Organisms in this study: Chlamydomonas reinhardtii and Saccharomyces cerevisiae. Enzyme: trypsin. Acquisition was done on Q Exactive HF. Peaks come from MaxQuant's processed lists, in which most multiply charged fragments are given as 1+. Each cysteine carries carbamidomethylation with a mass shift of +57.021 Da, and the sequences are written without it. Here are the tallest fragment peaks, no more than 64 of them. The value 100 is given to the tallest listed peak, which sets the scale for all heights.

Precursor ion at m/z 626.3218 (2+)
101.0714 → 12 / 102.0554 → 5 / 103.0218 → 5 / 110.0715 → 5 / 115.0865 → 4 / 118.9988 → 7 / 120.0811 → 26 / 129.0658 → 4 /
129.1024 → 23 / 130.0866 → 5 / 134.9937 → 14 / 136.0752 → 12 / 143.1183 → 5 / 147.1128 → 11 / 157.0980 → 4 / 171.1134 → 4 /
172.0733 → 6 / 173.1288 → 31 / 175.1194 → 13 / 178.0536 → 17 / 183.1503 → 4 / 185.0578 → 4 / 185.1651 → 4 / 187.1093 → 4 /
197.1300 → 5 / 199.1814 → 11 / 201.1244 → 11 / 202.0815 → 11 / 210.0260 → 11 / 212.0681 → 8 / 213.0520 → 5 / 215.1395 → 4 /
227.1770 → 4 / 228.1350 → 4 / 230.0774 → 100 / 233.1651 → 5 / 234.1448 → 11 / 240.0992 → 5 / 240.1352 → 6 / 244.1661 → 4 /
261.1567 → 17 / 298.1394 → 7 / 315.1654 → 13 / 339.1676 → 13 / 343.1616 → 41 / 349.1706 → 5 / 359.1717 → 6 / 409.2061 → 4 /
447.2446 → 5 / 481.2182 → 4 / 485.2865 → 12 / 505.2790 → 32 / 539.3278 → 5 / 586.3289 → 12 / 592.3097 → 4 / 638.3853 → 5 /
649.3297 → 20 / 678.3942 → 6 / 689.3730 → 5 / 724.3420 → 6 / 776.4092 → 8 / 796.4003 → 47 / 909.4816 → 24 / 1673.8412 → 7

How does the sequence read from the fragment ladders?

With m/z 626.3218 and charge 2+, the precursor has a neutral mass of 1250.629 Da.

Start at 19.018 (water plus a proton) and follow the y series from the C-terminus:
y1 147.1128: +128.0950 = K
y2 261.1567: +114.0439 = N
y4 505.2790: +244.1223 = a gap that may be F + P, or L/I + M (this step gives no order)
y5 592.3097: +87.0307 = S
y6 649.3297: +57.0200 = G
y7 796.4003: +147.0706 = F
y8 909.4816: +113.0813 = L/I
Last y ion to whole peptide (MH+): 342.15 = a gap of unknown composition

b ions read from the N-terminal end; the starting point is a proton (1.007):
b2 230.0774: +229.0701 = a gap that may be D + N (this step gives no order)
b3 343.1616: +113.0842 = L/I

What the steps support is (229.0701 Da)LLFGS(244.1223 Da)NK; they leave the rest open. L = Leu or Ile.

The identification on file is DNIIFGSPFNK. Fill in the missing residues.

229.0701 Da is DN, whose residues add up to 229.070.
244.1223 Da is PF, whose residues add up to 244.121.
Peptide mass: 1250.630 Da (calculated).

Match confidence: 0.99
Peak annotations: 230.0774 b2, 796.4003 y7, 343.1616 b3, 505.2790 y4, 120.0811 immonium F, 909.4816 y8, 129.1024 y1-H2O, 649.3297 y6, 261.1567 y2, 315.1654 a3, 199.1814 int II-CO, 202.0815 a2, 147.1128 y1, 212.0681 b2-H2O, 359.1717 int PFN, 130.0866 y1-NH3, 213.0520 b2-NH3, 228.1350 int NI, 227.1770 int II, 592.3097 y5